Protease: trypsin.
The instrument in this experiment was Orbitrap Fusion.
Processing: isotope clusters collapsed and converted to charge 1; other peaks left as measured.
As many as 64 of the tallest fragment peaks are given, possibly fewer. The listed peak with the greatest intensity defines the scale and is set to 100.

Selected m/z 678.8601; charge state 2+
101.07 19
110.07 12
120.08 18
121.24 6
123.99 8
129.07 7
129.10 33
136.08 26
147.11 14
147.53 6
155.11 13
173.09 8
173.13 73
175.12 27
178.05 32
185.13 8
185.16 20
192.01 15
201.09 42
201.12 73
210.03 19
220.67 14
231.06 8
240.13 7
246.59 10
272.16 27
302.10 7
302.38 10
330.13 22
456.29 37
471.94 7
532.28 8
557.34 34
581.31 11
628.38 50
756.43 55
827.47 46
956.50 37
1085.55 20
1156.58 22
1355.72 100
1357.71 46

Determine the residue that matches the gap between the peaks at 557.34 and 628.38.
Taking the difference yields 71.04, in agreement with alanine (A), residue mass 71.04.

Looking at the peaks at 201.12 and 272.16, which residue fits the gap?
Gap 71.04: alanine (A), residue mass 71.04.

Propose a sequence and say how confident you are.
SLAEEAQATPLAR (secure)

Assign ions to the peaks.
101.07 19 imm(Q)
110.07 12 none
120.08 18 none
121.24 6 none
123.99 8 none
129.07 7 none
129.10 33 none
136.08 26 none
147.11 14 none
147.53 6 none
155.11 13 none
173.09 8 internal AT
173.13 73 a2
175.12 27 y1
178.05 32 none
185.13 8 internal LA
185.16 20 none
192.01 15 none
201.09 42 internal AE
201.12 73 b2
210.03 19 none
220.67 14 none
231.06 8 none
240.13 7 none
246.59 10 none
272.16 27 b3
302.10 7 none
302.38 10 none
330.13 22 internal AEE
456.29 37 y4
471.94 7 none
532.28 8 none
557.34 34 y5
581.31 11 none
628.38 50 y6
756.43 55 y7
827.47 46 y8
956.50 37 y9
1085.55 20 y10
1156.58 22 y11
1355.72 100 none
1357.71 46 none